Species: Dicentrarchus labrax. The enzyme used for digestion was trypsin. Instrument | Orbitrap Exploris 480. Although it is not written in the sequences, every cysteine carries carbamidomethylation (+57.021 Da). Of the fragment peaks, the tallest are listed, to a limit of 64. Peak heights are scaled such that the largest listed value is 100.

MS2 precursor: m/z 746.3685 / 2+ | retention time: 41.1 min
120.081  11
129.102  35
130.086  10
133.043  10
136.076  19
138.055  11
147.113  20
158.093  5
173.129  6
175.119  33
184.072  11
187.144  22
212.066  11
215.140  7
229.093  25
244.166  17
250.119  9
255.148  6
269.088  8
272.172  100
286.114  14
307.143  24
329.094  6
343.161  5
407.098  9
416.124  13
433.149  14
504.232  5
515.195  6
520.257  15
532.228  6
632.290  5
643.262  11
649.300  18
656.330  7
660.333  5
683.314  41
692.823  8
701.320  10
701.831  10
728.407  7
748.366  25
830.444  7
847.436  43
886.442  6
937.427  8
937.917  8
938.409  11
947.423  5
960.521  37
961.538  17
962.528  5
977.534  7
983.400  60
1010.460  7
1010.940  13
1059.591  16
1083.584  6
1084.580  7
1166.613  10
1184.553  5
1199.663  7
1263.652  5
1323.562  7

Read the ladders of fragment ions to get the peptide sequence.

The neutral mass is 1490.722 Da for the 2+ precursor at m/z 746.3685.

y series read C-terminus first; origin at water plus a proton (19.018):
y1 147.113: +128.095 = K
y2 307.143: +160.030 = C(+57.02)
y4 520.257: +213.114 = a gap that may be G + R, or N + V (this step gives no order)
y5 649.300: +129.043 = E
y6 748.366: +99.066 = V
y7 847.436: +99.070 = V
y8 960.521: +113.085 = L/I
y9 1059.591: +99.070 = V
y11 1263.652: +204.061 = a gap that may be G + M(+15.99) (this step gives no order)
Spacing between the final y ion and MH+: 228.08 = a gap that may be M + P, or N + N (this step gives no order)

b ions read from the N-terminal end; the starting point is a proton (1.007):
b2 229.093: +228.086 = a gap that may be M + P, or N + N (this step gives no order)
b3 286.114: +57.021 = G
b4 433.149: +147.035 = M(+15.99)
b5 532.228: +99.079 = V

Reading, N- to C-terminus: [228.086 Da]GM(+15.99)VLVVE[213.114 Da]CK (unresolved stretches are given as masses). Read L as L or I.

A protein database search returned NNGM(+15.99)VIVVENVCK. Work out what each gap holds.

Gap 228.086 -> NN (228.086)
Gap 213.114 -> NV (213.111)
Total: 1490.722 Da calculated, 1490.722 Da from the precursor.

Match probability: 0.99
Fragment annotation:
y1-H2O	129.102
y1-NH3	130.086
imm. C(cam)	133.043
y1	147.113
b2-NH3	212.066
b2	229.093
b3-NH3	269.088
b3	286.114
y2	307.143
internal VEN	343.161
b4-NH3	416.124
b4	433.149
b5-NH3	515.195
y4	520.257
b5	532.228
y5	649.300
y6	748.366
y7	847.436
y8	960.521
y9	1059.591
y11	1263.652